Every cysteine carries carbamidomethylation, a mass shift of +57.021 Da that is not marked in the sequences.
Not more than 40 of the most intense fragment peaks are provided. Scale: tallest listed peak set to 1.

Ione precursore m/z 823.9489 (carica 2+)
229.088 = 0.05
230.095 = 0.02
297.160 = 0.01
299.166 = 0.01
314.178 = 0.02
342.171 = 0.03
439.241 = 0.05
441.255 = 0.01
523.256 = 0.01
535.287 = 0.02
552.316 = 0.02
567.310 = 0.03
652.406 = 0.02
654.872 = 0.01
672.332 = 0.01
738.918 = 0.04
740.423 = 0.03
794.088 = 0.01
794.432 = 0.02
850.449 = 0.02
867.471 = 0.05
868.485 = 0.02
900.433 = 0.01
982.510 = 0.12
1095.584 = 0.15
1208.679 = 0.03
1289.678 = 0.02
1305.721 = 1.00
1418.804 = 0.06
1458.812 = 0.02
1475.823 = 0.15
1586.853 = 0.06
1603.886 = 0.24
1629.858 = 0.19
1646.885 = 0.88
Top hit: [Carbamyl]-QGLPILDQSNLLHR (probable)
Precursor error: -4.1 ppm | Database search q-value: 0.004 | Protein's organism: Periconia digitata | Residues whose order the peaks leave open: Q8-R14
Marked peaks:
* 1305.721 = y11
* 1646.885 = parent
* 1475.823 = y13
* 1095.584 = y9
* 982.510 = y8
* 1418.804 = y12
* 867.471 = y7
* 229.088 = b2
* 1208.679 = y10
* 342.171 = b3
* 567.310 = PILDQ internal
* 1458.812 = y13-NH3
* 552.316 = b5
* 314.178 = a3
* 850.449 = y7-NH3
* 535.287 = b5-NH3

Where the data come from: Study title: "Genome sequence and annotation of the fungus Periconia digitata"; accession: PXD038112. Material from Periconia digitata was analysed. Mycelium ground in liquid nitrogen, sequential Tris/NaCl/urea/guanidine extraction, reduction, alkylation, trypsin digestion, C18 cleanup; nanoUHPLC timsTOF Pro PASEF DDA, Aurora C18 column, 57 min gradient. Experimental condition: strain: Y3 (CNCM I-4278); material: mycelium. The peptides come from proteins digested with trypsin. Spectrometer: timsTOF Pro.